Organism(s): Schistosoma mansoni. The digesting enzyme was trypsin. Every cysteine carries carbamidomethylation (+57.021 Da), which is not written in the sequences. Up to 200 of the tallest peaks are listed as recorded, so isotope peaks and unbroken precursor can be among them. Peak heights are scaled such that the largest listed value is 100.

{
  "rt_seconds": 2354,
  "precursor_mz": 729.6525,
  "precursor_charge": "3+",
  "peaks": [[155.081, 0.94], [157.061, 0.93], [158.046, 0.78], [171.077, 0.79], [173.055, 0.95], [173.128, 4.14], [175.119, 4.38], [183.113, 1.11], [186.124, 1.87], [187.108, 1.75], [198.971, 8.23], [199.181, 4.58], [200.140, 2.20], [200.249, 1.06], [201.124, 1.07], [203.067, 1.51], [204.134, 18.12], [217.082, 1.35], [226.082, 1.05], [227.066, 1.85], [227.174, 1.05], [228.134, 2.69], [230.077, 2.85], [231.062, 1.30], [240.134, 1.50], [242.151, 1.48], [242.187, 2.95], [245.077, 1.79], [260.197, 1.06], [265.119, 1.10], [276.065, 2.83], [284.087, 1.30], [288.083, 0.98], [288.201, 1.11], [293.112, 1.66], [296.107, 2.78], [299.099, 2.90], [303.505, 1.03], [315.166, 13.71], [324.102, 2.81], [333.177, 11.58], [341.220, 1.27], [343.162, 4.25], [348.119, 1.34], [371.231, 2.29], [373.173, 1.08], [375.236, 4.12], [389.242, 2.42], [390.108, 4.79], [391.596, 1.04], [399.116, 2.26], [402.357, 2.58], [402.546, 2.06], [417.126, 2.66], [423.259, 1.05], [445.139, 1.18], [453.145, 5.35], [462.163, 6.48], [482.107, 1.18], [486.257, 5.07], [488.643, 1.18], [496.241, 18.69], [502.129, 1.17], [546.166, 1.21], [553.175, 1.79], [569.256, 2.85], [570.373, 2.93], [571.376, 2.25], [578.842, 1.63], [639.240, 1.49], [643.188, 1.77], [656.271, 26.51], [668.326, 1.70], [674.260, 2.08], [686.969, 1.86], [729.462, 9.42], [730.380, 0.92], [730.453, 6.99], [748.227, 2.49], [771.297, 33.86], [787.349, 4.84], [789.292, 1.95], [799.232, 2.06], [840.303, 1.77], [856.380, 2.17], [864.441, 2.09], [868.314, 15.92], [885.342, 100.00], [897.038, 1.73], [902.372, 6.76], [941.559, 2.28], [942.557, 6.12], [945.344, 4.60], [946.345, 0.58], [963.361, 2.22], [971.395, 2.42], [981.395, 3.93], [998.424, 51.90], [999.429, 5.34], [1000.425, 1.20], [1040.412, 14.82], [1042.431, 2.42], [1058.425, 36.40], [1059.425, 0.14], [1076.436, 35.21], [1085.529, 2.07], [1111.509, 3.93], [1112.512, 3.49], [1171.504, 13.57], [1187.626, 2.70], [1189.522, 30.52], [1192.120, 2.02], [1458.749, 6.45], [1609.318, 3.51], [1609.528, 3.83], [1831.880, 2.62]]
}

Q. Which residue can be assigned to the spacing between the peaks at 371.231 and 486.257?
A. A gap of 115.026 fits aspartate (D), residue mass 115.027.

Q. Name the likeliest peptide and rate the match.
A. IKEDEGDDSSLLNDCYEGK - 0.99

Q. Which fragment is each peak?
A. internal GD at 173.055, internal SL-CO at 173.128, internal SL-H2O at 183.113, y2-H2O at 186.124, y2-NH3 at 187.108, internal LL-CO at 199.181, internal LN-CO at 200.140, internal SL at 201.124, internal DS at 203.067, y2 at 204.134, internal ED-CO at 217.082, internal ED-H2O at 227.066, internal LL at 227.174, internal LN at 228.134, internal ND at 230.077, internal DD at 231.062, b2 at 242.187, internal ED at 245.077, internal YE-CO at 265.119, internal DC at 276.065, internal GDD at 288.083, internal YE at 293.112, internal CY-CO at 296.107, y3-H2O at 315.166, internal CY at 324.102, y3 at 333.177, internal LLN at 341.220, internal LND at 343.162, b3 at 371.231, internal KED at 373.173, internal NDC at 390.108, internal DEGD at 417.126, internal CYE at 453.145, b4 at 486.257, y4 at 496.241, internal NDCY at 553.175, y5-NH3 at 639.240, y5 at 656.271, y6 at 771.297, b7 at 787.349, y7-NH3 at 868.314, y7 at 885.342, b8 at 902.372, b9-H2O at 971.395, y8-NH3 at 981.395, y8 at 998.424, y8 M+1 at 999.429, y8 M+2 at 1000.425, b10-H2O at 1058.425, b10-H2O M+1 at 1059.425, b10 at 1076.436, y9 at 1111.509, y9 M+1 at 1112.512, b11-H2O at 1171.504, b11 at 1189.522

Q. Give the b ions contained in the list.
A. b2, b3, b4, b7, b8, b10 and b11.

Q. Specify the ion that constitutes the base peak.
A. The identity of the m/z 885.342 peak is y7: the last 7 residues (NDCYEGK), charge 1+.